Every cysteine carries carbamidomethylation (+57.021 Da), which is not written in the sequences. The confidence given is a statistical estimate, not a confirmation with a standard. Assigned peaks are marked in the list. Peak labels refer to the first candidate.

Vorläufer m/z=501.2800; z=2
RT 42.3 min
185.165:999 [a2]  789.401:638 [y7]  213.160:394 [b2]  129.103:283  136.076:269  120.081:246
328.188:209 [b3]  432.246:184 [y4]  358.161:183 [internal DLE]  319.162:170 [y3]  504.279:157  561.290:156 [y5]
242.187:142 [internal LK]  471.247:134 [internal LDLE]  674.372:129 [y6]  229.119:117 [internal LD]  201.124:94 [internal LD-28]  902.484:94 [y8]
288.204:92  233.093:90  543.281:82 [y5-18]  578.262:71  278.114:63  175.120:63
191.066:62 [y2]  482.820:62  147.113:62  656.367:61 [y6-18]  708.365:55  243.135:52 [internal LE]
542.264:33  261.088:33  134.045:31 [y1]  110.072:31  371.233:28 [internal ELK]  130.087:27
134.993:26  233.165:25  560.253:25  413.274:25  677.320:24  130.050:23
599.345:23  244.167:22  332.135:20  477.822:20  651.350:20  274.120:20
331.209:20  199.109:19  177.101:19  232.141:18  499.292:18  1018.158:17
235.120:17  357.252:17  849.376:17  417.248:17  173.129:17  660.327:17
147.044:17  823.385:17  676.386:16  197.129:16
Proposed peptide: VLDLELKGD (prob. 0.99)
Calculated mass: 1000.5441 Da; Matched intensity: 64%; Backbone bonds with an ion: 8 of 8; Protein's organism: Homo sapiens; Residues the ladder does not order: none

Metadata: Sample from Homo sapiens. Fragmentation was done with HCD.